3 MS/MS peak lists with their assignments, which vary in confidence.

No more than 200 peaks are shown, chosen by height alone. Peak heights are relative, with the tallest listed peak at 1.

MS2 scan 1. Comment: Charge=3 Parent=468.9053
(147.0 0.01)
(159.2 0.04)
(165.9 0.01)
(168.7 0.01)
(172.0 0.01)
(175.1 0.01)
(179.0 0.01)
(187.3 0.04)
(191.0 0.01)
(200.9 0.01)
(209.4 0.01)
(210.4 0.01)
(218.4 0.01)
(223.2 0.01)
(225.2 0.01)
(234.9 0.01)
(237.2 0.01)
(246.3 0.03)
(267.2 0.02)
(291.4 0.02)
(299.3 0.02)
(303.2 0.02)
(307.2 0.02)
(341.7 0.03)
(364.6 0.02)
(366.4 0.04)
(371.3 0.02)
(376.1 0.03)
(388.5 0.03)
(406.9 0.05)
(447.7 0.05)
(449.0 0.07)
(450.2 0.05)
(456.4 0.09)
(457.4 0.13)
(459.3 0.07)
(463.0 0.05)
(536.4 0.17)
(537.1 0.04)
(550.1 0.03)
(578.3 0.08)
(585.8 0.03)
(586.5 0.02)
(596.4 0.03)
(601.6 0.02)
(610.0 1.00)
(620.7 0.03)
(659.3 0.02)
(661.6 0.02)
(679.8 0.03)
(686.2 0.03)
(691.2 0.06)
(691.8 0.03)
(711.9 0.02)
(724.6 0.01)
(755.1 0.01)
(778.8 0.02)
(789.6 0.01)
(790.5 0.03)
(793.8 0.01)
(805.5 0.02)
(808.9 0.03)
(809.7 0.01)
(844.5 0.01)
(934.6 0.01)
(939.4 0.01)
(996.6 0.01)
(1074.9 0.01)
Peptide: SVM[Oxidation]AQQANIDRR
Confidence: likely
What each peak is:
y10^2: 610.0
y9^2: 536.4
a2: 159.2
y11^2: 659.3

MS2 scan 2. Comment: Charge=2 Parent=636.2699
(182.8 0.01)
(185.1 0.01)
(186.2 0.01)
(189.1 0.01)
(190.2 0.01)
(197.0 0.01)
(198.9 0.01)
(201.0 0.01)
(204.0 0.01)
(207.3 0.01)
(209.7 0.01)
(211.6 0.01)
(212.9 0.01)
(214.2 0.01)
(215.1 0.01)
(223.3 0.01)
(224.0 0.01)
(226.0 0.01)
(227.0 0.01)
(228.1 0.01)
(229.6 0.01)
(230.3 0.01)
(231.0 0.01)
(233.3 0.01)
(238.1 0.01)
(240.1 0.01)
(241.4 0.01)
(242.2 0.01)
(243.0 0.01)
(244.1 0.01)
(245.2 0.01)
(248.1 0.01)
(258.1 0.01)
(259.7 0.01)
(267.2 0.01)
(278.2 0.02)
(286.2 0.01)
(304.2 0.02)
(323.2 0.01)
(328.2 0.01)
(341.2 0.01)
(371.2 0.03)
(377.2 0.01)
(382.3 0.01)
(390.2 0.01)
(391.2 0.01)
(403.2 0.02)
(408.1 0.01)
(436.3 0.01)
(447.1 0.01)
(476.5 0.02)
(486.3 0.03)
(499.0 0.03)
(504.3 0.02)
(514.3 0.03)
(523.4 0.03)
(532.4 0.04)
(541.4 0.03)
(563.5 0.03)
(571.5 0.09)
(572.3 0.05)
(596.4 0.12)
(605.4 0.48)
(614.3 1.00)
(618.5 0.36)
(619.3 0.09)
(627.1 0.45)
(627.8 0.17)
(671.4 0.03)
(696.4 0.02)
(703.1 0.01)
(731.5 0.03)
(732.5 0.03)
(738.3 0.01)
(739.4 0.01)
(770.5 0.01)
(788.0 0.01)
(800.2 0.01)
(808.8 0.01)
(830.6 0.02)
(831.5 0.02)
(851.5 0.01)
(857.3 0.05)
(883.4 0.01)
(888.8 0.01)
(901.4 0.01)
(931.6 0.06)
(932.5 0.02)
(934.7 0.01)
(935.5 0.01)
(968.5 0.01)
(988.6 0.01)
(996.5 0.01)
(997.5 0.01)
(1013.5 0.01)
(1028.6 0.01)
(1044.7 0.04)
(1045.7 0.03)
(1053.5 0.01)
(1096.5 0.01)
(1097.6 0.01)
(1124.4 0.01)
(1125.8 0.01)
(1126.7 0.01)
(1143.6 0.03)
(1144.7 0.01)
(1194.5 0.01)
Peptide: no peptide assigned

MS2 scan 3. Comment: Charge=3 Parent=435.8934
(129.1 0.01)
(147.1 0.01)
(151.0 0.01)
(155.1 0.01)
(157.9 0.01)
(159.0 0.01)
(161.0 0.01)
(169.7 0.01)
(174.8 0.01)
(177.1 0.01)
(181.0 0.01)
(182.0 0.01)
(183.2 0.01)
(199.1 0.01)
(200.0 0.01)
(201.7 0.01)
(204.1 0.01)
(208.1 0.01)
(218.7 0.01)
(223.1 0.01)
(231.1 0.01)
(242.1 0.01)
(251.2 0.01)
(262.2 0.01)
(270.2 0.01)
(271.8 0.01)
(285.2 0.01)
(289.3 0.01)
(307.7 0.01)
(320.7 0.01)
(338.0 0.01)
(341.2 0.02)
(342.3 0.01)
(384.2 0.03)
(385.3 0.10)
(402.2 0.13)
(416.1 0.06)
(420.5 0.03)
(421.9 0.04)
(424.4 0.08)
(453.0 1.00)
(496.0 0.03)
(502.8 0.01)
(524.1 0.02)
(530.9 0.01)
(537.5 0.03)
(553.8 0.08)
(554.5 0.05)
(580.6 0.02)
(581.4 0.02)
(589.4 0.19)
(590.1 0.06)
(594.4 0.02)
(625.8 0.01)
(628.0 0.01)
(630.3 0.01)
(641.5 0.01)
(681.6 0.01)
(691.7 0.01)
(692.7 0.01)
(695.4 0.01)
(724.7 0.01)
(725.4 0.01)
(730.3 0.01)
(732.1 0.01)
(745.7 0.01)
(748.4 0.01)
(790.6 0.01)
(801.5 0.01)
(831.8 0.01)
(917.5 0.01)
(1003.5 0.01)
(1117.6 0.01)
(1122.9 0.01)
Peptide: KASDPNRFTNR
Confidence: probable
Bonds covered: 4 of 10
Protein match: Protein regulator of cytokinesis 1 (PRC1, O43663)
What each peak is:
y7^2: 453.0
y10^2: 589.4
b4: 402.2
b7^2: 385.3
y9^2: 553.8
b4-H2O: 384.2

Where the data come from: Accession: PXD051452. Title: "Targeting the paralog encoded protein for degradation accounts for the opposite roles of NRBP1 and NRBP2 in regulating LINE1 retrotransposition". Biological source: Homo sapiens. The enzyme used for digestion was trypsin. Low-resolution MS/MS; allow 0.5 m/z on fragment masses.